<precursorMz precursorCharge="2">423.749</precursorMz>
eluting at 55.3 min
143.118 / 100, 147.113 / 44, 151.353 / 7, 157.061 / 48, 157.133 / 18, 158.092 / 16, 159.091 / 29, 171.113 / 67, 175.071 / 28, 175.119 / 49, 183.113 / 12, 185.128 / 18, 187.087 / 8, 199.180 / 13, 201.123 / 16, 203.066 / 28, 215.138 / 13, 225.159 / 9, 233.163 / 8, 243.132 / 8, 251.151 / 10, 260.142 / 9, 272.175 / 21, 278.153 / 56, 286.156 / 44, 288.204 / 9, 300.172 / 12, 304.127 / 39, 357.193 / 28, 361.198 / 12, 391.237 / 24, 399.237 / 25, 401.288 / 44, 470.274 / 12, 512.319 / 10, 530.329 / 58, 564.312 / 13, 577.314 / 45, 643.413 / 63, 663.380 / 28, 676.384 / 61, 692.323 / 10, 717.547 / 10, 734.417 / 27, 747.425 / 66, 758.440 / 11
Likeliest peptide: VAVWIMK (0.99)
Molecular formula: C41H67N9O8S | Share of listed intensity explained: 44% | Observed mass: 845.483 Da
Identified fragments:
- y1, 147.113
- y2, 278.153
- y3, 391.237
- y4, 577.314
- y5, 676.384
- y6, 747.425
- b2, 171.113
- y2-H2O, 260.142
- a2, 143.118
- int. AVW, 357.193
- int. VWI, 399.237
- int. AVWI, 470.274
- Imm-W, 159.091

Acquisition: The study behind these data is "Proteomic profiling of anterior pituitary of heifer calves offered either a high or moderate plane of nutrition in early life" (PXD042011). The sample was sourced from Bos taurus. Conditions of this sample: material: anterior pituitary; time: 21 weeks of age. Digest: trypsin. Mass spectrometer: Q Exactive HF. Fragmentation method: HCD.